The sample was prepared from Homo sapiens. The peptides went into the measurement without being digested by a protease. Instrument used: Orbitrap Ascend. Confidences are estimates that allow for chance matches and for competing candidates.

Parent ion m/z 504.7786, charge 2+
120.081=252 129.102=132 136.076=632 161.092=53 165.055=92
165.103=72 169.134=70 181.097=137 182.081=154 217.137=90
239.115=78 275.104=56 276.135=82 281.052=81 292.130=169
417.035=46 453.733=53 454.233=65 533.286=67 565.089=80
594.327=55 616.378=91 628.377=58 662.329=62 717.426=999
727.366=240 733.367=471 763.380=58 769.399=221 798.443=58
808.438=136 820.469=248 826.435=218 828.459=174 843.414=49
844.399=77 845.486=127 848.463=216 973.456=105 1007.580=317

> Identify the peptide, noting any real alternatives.
#1 YQTVRSIAA (99%)

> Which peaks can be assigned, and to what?
m/z 161.092: y_2
m/z 616.378: y_6
m/z 717.426: y_7
m/z 845.486: y_8
m/z 292.130: b_2
m/z 848.463: b_7
m/z 828.459: y_8-NH3
m/z 275.104: b_2-NH3
m/z 820.469: a_7
m/z 136.076: immonium Y

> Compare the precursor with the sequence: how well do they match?
We calculate m/z 504.7773, so the error is +2.6 ppm.

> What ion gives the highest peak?
The peak at m/z 717.426 comes from y_7, that is, the last 7 residues (TVRSIAA), charge 1+.

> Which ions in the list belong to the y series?
y2, y6, y7 and y8.